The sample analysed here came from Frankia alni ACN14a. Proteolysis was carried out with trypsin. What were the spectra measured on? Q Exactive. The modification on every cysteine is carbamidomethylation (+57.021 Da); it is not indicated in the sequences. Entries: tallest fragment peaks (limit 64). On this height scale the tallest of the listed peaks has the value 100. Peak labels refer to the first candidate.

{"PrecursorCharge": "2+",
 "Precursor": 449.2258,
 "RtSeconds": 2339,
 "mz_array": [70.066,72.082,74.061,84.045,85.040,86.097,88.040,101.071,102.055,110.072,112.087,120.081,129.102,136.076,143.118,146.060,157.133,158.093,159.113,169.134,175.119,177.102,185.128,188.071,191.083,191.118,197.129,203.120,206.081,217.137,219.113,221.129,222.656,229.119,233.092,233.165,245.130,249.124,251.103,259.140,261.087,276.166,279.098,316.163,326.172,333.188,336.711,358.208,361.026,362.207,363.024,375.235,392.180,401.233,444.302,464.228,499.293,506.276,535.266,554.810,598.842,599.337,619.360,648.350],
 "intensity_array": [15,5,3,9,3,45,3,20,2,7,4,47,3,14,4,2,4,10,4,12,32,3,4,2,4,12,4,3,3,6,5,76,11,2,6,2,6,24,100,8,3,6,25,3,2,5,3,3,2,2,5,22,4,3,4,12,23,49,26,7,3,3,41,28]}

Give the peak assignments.
175.119 is y(1), 276.166 is y(2), 375.235 is y(3), 506.276 is y(4), 619.360 is y(5), 279.098 is b(2), 392.180 is b(3), 158.093 is y(1)-NH3, 259.140 is y(2)-NH3, 358.208 is y(3)-NH3, 245.130 is y(4)-NH3²⁺, 261.087 is b(2)-H2O, 88.040 is a(1), 251.103 is a(2), 72.082 is Imm-V, 74.061 is Imm-T, 86.097 is Imm-L/I, 112.087 is Imm-R-NH3, 136.076 is Imm-Y

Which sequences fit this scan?
1. DYLMVTR (high)
Looks chimeric with: TFLAMASR [z=2] - 249.124 is b(2), 333.188 is y(3), 362.207 is b(3), 464.228 is y(4), 535.266 is y(5), 648.350 is y(6)